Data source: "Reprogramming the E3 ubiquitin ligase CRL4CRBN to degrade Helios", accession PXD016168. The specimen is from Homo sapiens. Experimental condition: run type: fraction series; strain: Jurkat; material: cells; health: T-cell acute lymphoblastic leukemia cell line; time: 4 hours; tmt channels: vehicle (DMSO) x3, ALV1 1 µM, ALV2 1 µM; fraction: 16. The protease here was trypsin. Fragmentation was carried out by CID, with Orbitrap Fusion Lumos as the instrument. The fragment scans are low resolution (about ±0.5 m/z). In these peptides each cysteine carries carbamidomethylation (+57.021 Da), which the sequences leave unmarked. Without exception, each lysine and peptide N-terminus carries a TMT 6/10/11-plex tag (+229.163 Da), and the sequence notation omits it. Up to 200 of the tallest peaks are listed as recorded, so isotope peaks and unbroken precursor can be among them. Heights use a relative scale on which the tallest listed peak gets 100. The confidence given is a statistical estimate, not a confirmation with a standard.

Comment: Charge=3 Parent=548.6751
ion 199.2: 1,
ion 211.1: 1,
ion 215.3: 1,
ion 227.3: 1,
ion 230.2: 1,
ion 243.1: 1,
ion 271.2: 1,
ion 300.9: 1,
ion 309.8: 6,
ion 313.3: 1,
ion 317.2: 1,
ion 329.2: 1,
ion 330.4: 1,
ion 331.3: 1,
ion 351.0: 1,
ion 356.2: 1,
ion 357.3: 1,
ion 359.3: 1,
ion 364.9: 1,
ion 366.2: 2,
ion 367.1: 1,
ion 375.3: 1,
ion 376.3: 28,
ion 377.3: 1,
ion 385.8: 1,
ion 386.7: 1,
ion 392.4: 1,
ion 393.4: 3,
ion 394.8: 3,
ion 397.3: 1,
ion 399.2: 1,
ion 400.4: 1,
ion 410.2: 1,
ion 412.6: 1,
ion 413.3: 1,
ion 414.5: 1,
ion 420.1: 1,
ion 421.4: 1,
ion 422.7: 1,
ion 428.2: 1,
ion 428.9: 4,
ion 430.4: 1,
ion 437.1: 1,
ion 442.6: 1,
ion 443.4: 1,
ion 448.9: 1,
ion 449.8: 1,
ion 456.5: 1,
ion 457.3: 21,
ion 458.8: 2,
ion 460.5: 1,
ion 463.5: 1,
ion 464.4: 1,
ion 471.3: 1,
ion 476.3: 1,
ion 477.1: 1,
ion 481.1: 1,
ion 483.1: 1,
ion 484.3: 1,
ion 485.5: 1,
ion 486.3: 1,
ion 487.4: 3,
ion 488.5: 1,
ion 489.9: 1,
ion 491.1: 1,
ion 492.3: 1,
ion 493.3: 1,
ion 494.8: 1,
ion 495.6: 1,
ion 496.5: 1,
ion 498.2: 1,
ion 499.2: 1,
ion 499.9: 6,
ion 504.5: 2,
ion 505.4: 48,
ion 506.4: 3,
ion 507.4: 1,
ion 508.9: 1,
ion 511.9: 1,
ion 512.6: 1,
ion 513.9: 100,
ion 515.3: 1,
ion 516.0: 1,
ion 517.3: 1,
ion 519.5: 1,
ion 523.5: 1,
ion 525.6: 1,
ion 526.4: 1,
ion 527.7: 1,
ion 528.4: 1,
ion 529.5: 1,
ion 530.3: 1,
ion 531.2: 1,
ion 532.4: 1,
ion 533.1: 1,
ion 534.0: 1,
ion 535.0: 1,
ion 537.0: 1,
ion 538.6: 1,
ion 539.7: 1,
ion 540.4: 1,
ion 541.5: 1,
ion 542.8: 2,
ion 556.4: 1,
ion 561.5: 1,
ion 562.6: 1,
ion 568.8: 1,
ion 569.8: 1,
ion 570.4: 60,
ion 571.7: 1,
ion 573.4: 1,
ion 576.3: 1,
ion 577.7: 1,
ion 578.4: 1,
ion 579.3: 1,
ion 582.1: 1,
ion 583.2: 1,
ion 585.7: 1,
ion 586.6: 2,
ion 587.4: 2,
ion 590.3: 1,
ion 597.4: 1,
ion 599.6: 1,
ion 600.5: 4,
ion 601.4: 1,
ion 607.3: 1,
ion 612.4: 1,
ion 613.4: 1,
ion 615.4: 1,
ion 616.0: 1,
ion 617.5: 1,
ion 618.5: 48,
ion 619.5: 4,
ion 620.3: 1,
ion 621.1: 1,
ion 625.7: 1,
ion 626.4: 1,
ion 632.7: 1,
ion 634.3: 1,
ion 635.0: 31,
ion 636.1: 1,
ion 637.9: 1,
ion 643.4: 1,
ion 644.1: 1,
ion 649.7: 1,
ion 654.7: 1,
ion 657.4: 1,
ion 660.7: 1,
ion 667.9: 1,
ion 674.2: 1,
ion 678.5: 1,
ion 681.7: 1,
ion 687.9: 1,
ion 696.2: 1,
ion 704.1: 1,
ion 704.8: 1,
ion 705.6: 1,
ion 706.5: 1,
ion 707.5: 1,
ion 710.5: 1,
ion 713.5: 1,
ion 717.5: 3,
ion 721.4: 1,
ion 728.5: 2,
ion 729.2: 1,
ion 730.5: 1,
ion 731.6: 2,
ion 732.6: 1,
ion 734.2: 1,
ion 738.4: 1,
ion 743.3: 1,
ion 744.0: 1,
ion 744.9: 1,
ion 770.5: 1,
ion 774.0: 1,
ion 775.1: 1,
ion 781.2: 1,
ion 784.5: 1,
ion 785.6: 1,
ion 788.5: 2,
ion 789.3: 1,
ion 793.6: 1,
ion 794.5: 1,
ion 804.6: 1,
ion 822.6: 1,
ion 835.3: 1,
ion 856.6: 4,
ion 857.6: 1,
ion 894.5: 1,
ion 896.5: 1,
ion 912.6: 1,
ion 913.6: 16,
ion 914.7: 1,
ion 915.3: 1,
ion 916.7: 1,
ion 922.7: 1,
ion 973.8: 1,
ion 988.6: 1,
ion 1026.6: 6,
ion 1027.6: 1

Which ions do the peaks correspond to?
376.3 [y1 +K], 505.4 [y2 +E], 618.5 [y3 +I], 309.8 [y3 2+], 788.5 [y5 +GI], 394.8 [y5 2+], 728.5 [b5], 393.4 [b6 2+ +G], 856.6 [b7 +A], 428.9 [b7 2+], 913.6 [b8 +G], 457.3 [b8 2+], 1026.6 [b9 +I], 513.9 [b9 2+], 570.4 [b10 2+ +I], 635.0 [b11 2+ +E], 487.4 [y2-H2O], 600.5 [y3-H2O], 377.3 [y1 13C], 488.5 [y2-H2O 13C], 601.4 [y3-H2O 13C], 619.5 [y3 13C], 789.3 [y5 13C], 857.6 [b7 13C], 914.7 [b8 13C], 1027.6 [b9 13C]

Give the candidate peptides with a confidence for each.
AINSLGAGIIEK
Est. probability: 0.99

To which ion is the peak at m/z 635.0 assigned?
Ion b11 2+ is the peak at m/z 635.0: the first 11 residues (AINSLGAGIIE), charge 2+.

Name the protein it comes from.
Lysine-specific histone demethylase 2 (KDM1B, Q8NB78), residues 650 to 661.